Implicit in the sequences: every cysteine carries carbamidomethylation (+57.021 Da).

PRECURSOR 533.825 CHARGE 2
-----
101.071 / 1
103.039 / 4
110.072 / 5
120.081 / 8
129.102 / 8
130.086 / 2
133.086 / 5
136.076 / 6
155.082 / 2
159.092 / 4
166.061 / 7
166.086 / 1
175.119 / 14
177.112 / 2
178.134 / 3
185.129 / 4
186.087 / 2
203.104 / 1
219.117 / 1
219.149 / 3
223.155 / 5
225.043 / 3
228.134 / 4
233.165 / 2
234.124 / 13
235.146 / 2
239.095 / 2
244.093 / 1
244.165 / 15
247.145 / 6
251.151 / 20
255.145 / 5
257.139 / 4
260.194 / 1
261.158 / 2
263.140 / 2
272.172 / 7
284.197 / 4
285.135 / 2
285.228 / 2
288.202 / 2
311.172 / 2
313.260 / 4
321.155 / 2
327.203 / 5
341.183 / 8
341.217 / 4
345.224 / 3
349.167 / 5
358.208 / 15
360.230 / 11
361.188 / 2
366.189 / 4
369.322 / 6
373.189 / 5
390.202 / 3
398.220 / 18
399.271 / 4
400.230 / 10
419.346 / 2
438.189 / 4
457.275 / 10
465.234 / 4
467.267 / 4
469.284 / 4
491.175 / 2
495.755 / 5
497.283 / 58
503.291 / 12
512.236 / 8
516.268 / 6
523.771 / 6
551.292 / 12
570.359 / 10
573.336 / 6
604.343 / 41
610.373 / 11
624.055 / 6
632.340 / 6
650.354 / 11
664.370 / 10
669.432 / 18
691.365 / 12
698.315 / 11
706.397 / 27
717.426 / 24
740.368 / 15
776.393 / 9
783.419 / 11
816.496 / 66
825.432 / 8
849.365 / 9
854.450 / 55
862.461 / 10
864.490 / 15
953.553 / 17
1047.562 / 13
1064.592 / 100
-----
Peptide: LHFVLVNPK (confidence 99%)
Modifications: none | Calculated monoisotopic mass: 1065.6335 Da | Backbone bonds with an ion: 7 of 8 | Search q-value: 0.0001 | Species: Chlamydomonas reinhardtii | Measured neutral mass: 1065.635 Da | Order not fixed by the main ion series: P8-K9
Annotation: H immonium = 110.072 | F immonium = 120.081 | y1-H2O = 129.102 | y1-NH3 = 130.086 | a2 = 223.155 | y2 = 244.165 | b2 = 251.151 | int VNP = 311.172 | int LVN = 327.203 | y3-NH3 = 341.183 | y3 = 358.208 | int FVL = 360.230 | b3 = 398.220 | y4 = 457.275 | b4 = 497.283 | y5 = 570.359 | b5 = 610.373 | y6 = 669.432 | y7 = 816.496 | y8 = 953.553

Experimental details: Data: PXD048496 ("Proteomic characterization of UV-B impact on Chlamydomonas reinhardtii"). Sampled organism(s): Chlamydomonas reinhardtii. Conditions of this sample: material: cells, membrane-enriched pellet; treatment: UV-B; time: 16 h; medium: High Salt Medium. The sample was digested using trypsin. Run on Q Exactive HF.